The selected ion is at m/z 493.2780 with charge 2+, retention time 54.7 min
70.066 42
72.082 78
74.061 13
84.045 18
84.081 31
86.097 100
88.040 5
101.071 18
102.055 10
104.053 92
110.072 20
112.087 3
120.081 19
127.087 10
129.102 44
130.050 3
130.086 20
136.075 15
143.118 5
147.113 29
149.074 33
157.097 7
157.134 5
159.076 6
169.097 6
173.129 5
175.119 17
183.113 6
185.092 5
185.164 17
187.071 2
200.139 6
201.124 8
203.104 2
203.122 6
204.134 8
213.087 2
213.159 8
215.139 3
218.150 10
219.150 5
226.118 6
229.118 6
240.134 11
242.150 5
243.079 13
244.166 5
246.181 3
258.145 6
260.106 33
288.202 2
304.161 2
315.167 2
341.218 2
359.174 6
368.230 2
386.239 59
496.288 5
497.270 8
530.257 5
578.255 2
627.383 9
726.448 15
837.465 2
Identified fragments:
70.07 → imm. P
72.08 → imm. V
84.05 → imm. Q-NH3
84.08 → imm. K-NH3
86.10 → imm. L/I
101.07 → imm. Q
104.05 → imm. M
129.10 → y1-H2O
130.09 → y1-NH3
147.11 → y1
169.10 → int. PA
185.16 → int. VL-CO
200.14 → y2-H2O
201.12 → y2-NH3
213.16 → int. VL
218.15 → y2
226.12 → int. QP
240.13 → int. PAA
242.15 → int. LQ
243.08 → b2-NH3
260.11 → b2
341.22 → int. QVL
359.17 → b3
368.23 → y4-H2O
386.24 → y4
497.27 → y5-NH3
627.38 → y6
726.45 → y7
Candidate: MQVLQPAAK, near certain, 99%
Modified residues: none | Precursor mass error: -1.2 ppm | Matched intensity: 73% | Backbone bonds with an ion: 5 of 8 | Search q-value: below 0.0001 | Measured neutral mass: 984.541 Da | Order not shown by the fragments: M1-Q2, L4-Q5, P6-A7

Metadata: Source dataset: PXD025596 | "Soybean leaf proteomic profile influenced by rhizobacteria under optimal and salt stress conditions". The biological source of the sample is Glycine max. Conditions of this sample: material: leaf; setting: growth chamber, vermiculite; time: 28 days after planting. The digestion used trypsin. The experiment used Q Exactive HF as its mass spectrometer.